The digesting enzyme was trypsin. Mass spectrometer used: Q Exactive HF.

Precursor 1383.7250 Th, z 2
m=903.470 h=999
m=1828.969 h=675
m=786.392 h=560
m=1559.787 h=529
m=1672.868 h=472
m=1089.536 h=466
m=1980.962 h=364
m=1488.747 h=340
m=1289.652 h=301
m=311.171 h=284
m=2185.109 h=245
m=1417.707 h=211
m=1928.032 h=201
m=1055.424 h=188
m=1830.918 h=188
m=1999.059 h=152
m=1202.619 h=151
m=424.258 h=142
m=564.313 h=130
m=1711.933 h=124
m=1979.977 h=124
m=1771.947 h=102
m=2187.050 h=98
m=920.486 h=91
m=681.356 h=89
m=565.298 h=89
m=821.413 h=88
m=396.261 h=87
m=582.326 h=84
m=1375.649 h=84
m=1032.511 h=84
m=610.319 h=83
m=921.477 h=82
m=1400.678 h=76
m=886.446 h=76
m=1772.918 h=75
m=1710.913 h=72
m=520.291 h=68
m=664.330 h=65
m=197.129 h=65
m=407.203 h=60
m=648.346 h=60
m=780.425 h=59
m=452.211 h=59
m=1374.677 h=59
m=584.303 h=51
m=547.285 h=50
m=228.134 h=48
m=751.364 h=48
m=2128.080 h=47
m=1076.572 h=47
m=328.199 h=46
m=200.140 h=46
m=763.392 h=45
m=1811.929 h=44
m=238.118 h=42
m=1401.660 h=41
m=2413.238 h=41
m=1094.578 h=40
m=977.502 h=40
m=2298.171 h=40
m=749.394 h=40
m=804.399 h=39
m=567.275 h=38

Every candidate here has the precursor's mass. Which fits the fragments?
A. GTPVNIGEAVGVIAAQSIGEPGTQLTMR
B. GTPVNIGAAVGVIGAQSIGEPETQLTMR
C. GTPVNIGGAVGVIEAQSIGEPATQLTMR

A, peptide GTPVNIGEAVGVIAAQSIGEPGTQLTMR. Matches (b and y ions) = 22 for A, 8 for B and 8 for C.

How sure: secure
Identified fragments:
- internal-PV, 197.129
- a3, 228.134
- b3-H2O, 238.118
- internal-PVN, 311.171
- y3, 407.203
- internal-PVNI, 424.258
- b5-NH3, 452.211
- y4, 520.291
- b6-H2O, 564.313
- b6-NH3, 565.298
- b6, 582.326
- internal-PVNIGE, 610.319
- y5, 648.346
- y6, 749.394
- b8-NH3, 751.364
- b9-H2O, 821.413
- y8-NH3, 886.446
- y8, 903.470
- b10-H2O, 920.486
- b10-NH3, 921.477
- b11-H2O, 977.502
- y9, 1032.511
- b12-H2O, 1076.572
- y10, 1089.536
- b12, 1094.578
- y11, 1202.619
- y12, 1289.652
- y13-NH3, 1400.678
- y13, 1417.707
- y14, 1488.747
- y15, 1559.787
- y16, 1672.868
- y17, 1771.947
- y18-NH3, 1811.929
- y18, 1828.969
- y19, 1928.032
- y20, 1999.059
- y21, 2128.080
- y22, 2185.109
- y23, 2298.171